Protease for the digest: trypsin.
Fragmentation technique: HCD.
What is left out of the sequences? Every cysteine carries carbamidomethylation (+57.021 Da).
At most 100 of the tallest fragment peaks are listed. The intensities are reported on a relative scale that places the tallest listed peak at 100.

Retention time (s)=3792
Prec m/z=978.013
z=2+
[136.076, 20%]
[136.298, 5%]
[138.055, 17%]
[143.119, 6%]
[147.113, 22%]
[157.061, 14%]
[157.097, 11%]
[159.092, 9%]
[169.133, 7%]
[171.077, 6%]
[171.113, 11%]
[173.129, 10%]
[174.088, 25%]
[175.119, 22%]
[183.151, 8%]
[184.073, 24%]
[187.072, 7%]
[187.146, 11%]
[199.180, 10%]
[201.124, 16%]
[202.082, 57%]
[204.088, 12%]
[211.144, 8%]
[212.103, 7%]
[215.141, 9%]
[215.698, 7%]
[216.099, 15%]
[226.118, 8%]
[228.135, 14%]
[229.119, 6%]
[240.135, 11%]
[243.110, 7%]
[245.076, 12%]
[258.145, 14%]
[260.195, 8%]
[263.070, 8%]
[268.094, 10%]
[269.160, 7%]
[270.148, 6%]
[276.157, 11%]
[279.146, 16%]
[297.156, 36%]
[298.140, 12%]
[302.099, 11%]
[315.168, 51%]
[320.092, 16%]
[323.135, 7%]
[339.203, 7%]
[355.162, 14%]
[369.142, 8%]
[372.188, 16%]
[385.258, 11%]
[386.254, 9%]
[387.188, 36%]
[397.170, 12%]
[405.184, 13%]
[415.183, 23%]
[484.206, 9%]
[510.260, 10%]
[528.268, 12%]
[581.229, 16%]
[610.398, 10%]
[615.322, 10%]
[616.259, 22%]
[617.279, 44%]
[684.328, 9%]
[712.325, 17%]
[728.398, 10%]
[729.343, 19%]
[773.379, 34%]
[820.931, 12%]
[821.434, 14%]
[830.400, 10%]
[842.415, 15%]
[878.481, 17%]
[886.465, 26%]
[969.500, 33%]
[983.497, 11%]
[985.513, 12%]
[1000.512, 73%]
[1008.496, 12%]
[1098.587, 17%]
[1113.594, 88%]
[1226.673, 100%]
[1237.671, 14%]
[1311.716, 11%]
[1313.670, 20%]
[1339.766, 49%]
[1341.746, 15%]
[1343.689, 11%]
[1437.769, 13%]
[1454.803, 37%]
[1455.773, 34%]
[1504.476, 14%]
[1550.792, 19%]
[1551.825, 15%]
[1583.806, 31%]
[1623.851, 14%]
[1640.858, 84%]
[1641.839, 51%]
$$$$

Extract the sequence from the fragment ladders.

Precursor neutral mass is 1954.011 Da (m/z 978.013, charge state 2+).

y ions: C-terminus first, starting mass water plus a proton (19.018):
y1 147.113: +128.095 = K
y2 276.157: +129.044 = E
y ion 617.279: +341.122 = residues left unassigned
y ion 773.379: +156.100 = R
y ion 886.465: +113.086 = L/I
y ion 1000.512: +114.047 = N
y ion 1113.594: +113.082 = L/I
y ion 1226.673: +113.079 = L/I
y ion 1339.766: +113.093 = L/I
y ion 1454.803: +115.037 = D
y ion 1640.858: +186.055 = perhaps A + D, or E + G (order unknown)
Delta mass, final y ion to intact peptide (MH+): 314.16 = perhaps K + W (order unknown)

b ladder, starting at 1.007 for a proton, read from the N-terminus:
b2 202.082: +201.075 = perhaps N + S (order unknown)
b3 315.168: +113.086 = L/I
b4 372.188: +57.020 = G
b6 616.259: +244.071 = perhaps D + E, or M(+15.99) + P (order unknown)
b7 729.343: +113.084 = L/I
b8 842.415: +113.072 = L/I

Given the precursor mass, the b ion at 372.188 and the y ion at 1454.803 break bonds that are 129.04 apart: E

The steps fix {201.075}LGEDLLLNLR{341.122}EK, where a mass stands for residues that they leave open. I and L are not distinguished.

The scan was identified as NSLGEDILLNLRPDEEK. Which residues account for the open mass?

Gap 201.075 -> NS (201.075)
Gap 341.122 -> PDE (341.122)
The whole peptide comes to 1954.001 Da, against 1954.011 measured.

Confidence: 99%
Explained peaks:
143.119 internal-LG-CO
147.113 y1
171.113 internal-LG
173.129 internal-SL-CO
174.088 a2
184.073 b2-H2O
187.072 internal-GE
201.124 internal-SL
202.082 b2
228.135 internal-LN
229.119 internal-DI
245.076 internal-ED
258.145 y2-H2O
276.157 y2
297.156 b3-H2O
298.140 b3-NH3
302.099 internal-GED
315.168 b3
355.162 b4-NH3
372.188 b4
387.188 y3-H2O
415.183 internal-LGED
484.206 b5-NH3
616.259 b6
617.279 y5
712.325 b7-NH3
729.343 b7
773.379 y6
820.931 y14(2+)
821.434 y14(2+) M+1
842.415 b8
886.465 y7
969.500 parent-NH3(2+)
1000.512 y8
1113.594 y9
1226.673 y10
1339.766 y11
1437.769 y12-NH3
1454.803 y12
1640.858 y14